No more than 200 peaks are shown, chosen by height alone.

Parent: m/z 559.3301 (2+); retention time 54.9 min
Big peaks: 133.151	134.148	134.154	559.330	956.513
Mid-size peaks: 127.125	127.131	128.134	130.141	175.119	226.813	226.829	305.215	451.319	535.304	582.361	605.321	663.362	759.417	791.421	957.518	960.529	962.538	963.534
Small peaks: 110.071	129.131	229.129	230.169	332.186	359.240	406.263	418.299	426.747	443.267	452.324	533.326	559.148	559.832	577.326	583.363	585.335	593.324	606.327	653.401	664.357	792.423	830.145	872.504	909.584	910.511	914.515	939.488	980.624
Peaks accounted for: y_1 (175.119), y_3 (359.240), y_5 (585.335), b_1 (418.299), b_2 (533.326), b_4 (759.417), b_5 (872.504), y_2-NH3 (229.129), precursor^2+ (559.330), whole tag (305.215), reporter (127.125), reporter (127.131), reporter (128.134), reporter (129.131), reporter (130.141), reporter (133.151), reporter (134.148), reporter (134.154), precursor^2+ M+1 (559.832)
Possible peptides:
* (tmtpro)-IDPELAR (prob. 90%)
PTMs: a TMTpro tag on the N-terminus
Chemical formula: C43[13C]7H85N11[15N]2O15
Calculated monoisotopic mass: 1116.6464 Da
Bond coverage: 5 of 6
Neutral mass: 1116.646 Da

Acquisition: Proteins were subjected to digestion with trypsin. Spectra from Orbitrap Fusion Lumos.